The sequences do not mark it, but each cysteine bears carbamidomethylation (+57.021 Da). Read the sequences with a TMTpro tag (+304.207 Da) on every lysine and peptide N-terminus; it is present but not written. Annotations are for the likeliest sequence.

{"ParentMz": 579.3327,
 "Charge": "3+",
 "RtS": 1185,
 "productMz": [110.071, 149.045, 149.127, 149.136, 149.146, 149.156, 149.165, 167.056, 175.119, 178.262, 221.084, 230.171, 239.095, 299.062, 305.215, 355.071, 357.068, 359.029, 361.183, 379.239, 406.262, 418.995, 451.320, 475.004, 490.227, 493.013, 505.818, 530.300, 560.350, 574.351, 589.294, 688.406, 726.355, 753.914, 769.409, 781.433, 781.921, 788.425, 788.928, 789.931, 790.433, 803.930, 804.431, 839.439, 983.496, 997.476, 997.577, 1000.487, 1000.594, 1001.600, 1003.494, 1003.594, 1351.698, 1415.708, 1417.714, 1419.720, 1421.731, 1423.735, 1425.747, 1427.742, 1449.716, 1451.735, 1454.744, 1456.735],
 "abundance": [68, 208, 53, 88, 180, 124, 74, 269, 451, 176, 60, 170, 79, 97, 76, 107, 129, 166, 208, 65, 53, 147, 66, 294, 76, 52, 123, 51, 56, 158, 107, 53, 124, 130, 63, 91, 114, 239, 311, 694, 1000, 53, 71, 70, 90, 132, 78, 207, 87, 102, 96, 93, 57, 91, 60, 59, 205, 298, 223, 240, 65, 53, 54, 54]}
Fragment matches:
- 110.071: imm(H)
- 175.119: y1
- 305.215: cleaved tag
- 361.183: y3
- 490.227: y4
- 505.818: b3++
- 574.351: b4++
- 589.294: y5
- 688.406: b6++
- 726.355: y6
- 781.433: b8++
- 839.439: y7
Likeliest peptide: CKLHVEGER
Match probability: 99%
Monoisotopic mass: 1734.9696 Da
Matched intensity: 17%
Bonds covered: 6 of 8
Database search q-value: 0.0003
Measured neutral mass: 1734.976 Da

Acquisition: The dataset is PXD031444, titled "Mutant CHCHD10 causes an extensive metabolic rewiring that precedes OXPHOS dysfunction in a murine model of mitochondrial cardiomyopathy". The specimen is from Mus musculus. Experimental condition: material: heart. Protease: trypsin. Instrument: Orbitrap Fusion Lumos; fragmentation: HCD.